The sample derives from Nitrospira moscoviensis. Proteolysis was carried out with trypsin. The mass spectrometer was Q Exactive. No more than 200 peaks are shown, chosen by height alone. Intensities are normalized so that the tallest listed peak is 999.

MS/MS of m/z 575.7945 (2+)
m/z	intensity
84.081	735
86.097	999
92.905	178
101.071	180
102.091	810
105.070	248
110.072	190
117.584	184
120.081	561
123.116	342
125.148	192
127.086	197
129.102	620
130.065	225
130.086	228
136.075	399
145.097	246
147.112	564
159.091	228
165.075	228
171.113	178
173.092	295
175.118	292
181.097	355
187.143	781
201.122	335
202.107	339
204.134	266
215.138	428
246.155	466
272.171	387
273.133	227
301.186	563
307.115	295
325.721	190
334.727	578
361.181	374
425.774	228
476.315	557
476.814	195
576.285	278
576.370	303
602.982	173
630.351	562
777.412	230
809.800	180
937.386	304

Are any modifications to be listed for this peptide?
Nope.

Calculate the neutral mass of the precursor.
1149.574 Da, from (m/z − 1.00728) × 2.

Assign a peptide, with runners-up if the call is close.
ATSNFGTSIPR
Confidence: 0.99
Lower-ranked matches: none

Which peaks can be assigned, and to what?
{"86.097": "imm(L/I)", "120.081": "imm(F)", "145.097": "a2", "173.092": "b2", "175.118": "y1", "272.171": "y2", "630.351": "y6", "777.412": "y7"}

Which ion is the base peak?
m/z 86.097 represents imm(L/I), namely the immonium ion of leucine or isoleucine.

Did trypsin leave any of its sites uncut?
No site was missed.

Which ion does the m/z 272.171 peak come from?
m/z 272.171 represents y2, namely the last 2 residues (PR), charge 1+.

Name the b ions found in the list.
b2.